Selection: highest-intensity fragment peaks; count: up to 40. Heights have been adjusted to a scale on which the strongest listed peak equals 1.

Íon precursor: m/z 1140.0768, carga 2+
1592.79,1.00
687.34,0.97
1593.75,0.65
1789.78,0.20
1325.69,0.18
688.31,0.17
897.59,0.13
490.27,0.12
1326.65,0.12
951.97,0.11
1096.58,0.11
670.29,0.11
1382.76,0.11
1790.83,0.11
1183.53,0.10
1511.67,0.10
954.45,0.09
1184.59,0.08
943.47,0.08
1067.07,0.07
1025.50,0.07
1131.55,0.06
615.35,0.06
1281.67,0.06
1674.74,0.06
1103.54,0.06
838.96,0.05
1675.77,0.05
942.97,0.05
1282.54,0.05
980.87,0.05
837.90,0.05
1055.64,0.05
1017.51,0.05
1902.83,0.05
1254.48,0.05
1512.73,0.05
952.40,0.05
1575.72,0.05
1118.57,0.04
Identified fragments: 490.27 y4 | 954.45 y7 +WYD | 1025.50 y8 +A | 1096.58 y9 +A | 1281.67 y11 +GQ | 1382.76 y12 +T | 1592.79 y14 +PI | 687.34 b6 | 897.59 b8 +PI | 1055.64 b10 +TG | 1183.53 b11 +Q | 1254.48 b12 +A | 1325.69 b13 +A | 1511.67 b14 +W | 1674.74 b15 +Y | 837.90 b15^2 | 1789.78 b16 +D | 1902.83 b17 +L | 951.97 b17^2 | 1017.51 b18^2 +M | 1067.07 b19^2 +V | 1575.72 y14-NH3 | 670.29 b6-NH3 | 688.31 b6 iso1 | 1184.59 b11 iso1 | 1282.54 y11 iso1 | 1326.65 b13 iso1 | 1512.73 b14 iso1 | 1593.75 y14 iso1 | 1675.77 b15 iso1 | 1790.83 b16 iso1
Proposed sequence: RLTNSDPITGQAAWYDLMVK - confident, 99%
Modified residues: none | Bonds covered: 13 of 19 | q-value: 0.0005 | Residues the ladder does not order: R1-D6, P7-I8

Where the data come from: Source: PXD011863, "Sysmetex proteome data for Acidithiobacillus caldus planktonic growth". The origin of the sample is Acidithiobacillus caldus. Part of a biomining project studying planktonic and mineral-attached (biofilm) cells of acidophilic bacteria during chalcopyrite bioleaching, alone or in combinations and inoculation orders. This dataset holds proteomes of planktonic Acidithiobacillus caldus cells. Sample details: material: planktonic cells. The digesting enzyme was trypsin. These spectra were measured on LTQ Orbitrap Elite. Fragment masses are of low resolution, good to about 0.5 m/z.